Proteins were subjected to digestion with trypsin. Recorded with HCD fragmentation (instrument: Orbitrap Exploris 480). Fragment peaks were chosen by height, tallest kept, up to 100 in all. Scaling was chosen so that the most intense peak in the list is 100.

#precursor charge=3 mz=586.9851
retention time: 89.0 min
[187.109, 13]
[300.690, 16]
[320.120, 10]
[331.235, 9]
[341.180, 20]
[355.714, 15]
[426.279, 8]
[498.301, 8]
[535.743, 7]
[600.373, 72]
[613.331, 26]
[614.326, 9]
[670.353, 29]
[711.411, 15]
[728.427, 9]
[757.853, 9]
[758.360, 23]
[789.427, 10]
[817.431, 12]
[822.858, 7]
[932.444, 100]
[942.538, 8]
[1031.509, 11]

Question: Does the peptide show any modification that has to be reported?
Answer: Modifications to report: none.

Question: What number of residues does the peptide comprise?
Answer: 16 residues.

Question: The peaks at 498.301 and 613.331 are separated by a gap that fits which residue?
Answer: That is a gap of 115.030, so it matches aspartate (D) (residue mass 115.027).

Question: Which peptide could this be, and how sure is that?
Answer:
1) RDILDGFDVQPTAAIK (0.99)

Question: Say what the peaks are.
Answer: 331.235 (y3), 600.373 (y6), 300.690 (y6^2), 728.427 (y7), 942.538 (y9), 498.301 (b4), 613.331 (b5), 670.353 (b6), 817.431 (b7), 932.444 (b8), 1031.509 (b9), 711.411 (y7-NH3), 355.714 (y7-H2O^2), 789.427 (a7), 341.180 (internal PTAA)

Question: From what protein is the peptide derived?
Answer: Vitellogenin domain-containing protein (RvY_01091-1, A0A1D1UL60, Ramazzottius varieornatus), residues 1208 to 1223.

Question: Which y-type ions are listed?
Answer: y3, y6, y7 and y9.